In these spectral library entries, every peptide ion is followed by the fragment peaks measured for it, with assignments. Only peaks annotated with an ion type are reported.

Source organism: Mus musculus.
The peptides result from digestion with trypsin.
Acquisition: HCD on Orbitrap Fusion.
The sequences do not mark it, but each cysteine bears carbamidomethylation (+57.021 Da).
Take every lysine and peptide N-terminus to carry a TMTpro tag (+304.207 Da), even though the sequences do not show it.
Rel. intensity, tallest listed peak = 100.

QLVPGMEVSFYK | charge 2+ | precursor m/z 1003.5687
120.081 | 7% (imm. F)
136.076 | 7% (imm. Y)
305.216 | 21% (tag ion)
415.165 | 14% (int. PGME)
433.275 | 57% (b1)
451.322 | 40% (y1)
546.360 | 77% (b2)
614.385 | 26% (y2)
617.434 | 19% (a3)
645.428 | 100% (b3)
761.456 | 15% (y3)
848.487 | 22% (y4)
947.557 | 15% (y5)
1361.712 | 77% (y9)
Confidence: 99%

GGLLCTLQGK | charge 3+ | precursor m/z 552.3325
305.216 | 18% (tag ion)
419.260 | 10% (b2)
451.321 | 34% (y1)
504.348 | 9% (a3)
508.343 | 56% (y2)
532.343 | 100% (b3)
619.375 | 23% (y3-NH3)
636.402 | 25% (y3)
645.427 | 48% (b4)
777.466 | 6% (a5)
805.457 | 13% (b5)
888.493 | 13% (b6-H2O)
906.504 | 11% (b6)
Confidence: 99%

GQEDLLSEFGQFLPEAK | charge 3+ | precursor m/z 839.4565
101.072 | 9% (imm. Q)
102.055 | 9% (imm. E)
120.081 | 43% (imm. F)
333.157 | 17% (int. FGQ)
451.322 | 55% (y1)
522.360 | 25% (y2)
734.367 | 31% (b4)
748.456 | 100% (y4)
847.452 | 39% (b5)
960.536 | 31% (b6)
1047.566 | 9% (b7)
1176.605 | 25% (b8)
Confidence: 99%